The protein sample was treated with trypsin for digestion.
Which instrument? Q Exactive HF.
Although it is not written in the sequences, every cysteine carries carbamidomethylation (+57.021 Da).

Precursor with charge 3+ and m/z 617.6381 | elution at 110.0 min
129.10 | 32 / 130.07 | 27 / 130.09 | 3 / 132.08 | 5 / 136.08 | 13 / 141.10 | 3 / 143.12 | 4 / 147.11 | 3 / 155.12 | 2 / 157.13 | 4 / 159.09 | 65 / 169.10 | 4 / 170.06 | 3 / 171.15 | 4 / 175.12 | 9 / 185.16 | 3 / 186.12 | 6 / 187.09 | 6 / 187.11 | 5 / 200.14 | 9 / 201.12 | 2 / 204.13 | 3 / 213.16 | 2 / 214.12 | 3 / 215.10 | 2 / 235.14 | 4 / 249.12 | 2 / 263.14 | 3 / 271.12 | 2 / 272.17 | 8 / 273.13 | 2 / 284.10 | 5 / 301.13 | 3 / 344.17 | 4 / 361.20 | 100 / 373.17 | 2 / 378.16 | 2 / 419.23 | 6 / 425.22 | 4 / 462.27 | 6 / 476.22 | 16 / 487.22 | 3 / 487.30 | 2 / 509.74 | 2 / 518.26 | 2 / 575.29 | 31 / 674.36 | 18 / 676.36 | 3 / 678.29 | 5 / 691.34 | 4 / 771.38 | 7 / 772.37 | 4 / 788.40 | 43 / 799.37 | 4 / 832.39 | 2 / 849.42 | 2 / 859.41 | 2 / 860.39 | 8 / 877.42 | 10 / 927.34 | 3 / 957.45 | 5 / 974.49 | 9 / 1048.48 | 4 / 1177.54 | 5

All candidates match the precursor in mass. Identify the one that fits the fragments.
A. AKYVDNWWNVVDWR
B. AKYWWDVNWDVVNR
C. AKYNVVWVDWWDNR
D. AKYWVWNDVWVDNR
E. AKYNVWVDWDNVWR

Best fit: A
Compare the matched b and y ions: 12 for A, 4 for B, 2 for C, 3 for D and 3 for E.

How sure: very high
Labelled peaks: 136.08 is imm(Y); 159.09 is imm(W); 175.12 is y1; 186.12 is internal NV-CO; 187.11 is internal VD-CO; 200.14 is b2; 214.12 is internal NV; 215.10 is internal VD; 235.14 is internal YV-CO; 263.14 is internal YV; 273.13 is internal NW-CO; 301.13 is internal NW; 344.17 is y2-NH3; 361.20 is y2; 373.17 is internal WW; 378.16 is internal YVD; 462.27 is b4; 476.22 is y3; 575.29 is y4; 674.36 is y5; 691.34 is b6; 771.38 is y6-NH3; 788.40 is y6; 859.41 is b7-H2O; 860.39 is b7-NH3; 877.42 is b7; 957.45 is y7-NH3; 974.49 is y7; 1177.54 is b9